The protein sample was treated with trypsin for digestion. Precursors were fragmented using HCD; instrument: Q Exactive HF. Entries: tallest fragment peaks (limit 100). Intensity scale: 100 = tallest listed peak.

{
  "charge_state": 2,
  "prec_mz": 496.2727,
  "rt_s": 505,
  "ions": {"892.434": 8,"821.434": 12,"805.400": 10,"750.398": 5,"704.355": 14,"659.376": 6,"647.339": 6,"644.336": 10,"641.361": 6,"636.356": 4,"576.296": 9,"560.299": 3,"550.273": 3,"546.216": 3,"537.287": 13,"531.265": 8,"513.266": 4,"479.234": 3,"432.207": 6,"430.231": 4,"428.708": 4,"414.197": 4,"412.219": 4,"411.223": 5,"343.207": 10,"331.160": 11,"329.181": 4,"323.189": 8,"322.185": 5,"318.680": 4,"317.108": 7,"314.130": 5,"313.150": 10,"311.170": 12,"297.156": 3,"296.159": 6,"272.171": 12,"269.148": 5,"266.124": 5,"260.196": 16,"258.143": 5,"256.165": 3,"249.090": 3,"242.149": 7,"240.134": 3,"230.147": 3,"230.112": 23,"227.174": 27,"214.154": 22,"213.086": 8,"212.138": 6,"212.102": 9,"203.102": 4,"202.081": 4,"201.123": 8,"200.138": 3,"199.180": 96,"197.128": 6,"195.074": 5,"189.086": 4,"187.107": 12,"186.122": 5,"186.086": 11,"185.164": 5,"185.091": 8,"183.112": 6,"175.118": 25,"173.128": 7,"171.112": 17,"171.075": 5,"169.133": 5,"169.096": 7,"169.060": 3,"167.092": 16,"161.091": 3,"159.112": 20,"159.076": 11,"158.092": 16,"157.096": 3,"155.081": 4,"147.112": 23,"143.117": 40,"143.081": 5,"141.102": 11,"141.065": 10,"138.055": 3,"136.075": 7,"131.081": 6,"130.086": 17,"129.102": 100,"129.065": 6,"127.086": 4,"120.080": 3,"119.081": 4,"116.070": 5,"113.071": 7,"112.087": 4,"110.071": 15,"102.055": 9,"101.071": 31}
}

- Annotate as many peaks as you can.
  110.071 [imm H], 112.087 [imm R-NH3], 143.117 [a2], 158.092 [y1-NH3], 171.112 [b2], 175.118 [y1], 214.154 [a3], 242.149 [b3], 269.148 [y4²⁺], 272.171 [y2], 318.680 [y5²⁺], 343.207 [y3], 411.223 [y7²⁺], 479.234 [int. ANVH[+57.0215]], 537.287 [y4], 636.356 [y5], 750.398 [y6], 821.434 [y7]

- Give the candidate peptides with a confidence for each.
  1. AVANVH[+57.0215]APR (confidence 0.90)

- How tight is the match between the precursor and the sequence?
  Theoretical m/z = 496.2752, thus error = -5.1 ppm.